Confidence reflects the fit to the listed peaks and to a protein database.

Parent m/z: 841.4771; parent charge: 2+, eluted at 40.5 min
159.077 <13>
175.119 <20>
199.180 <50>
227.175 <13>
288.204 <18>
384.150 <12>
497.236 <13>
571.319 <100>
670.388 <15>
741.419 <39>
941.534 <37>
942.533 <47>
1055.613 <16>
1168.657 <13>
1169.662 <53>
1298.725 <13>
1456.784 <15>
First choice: ILSAEGGLSIAVPGELR (0.99)
Modifications: none; Elemental formula: C74H128N20O24; Monoisotopic mass: 1680.9410 Da; Precursor error: -0.8 ppm; Matched intensity: 66%; Bonds covered: 8 of 16; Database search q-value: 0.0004; Neutral mass: 1680.940 Da; Order taken from the database: S3-E5, G7-L8, S9-I10, V12-E15
Peak labels:
y1: 175.12
y2: 288.20
y6: 670.39
y12: 1168.66
b2: 227.18
b6: 571.32
b8: 741.42
b10: 941.53
a2: 199.18
int. SA: 159.08

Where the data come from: The sample was taken from Hemiscolopendra marginata. The sample: material: whole venom; treatment: spiked with E. coli protein standards. Protein digestion was performed with trypsin. The experiment used Q Exactive as its mass spectrometer.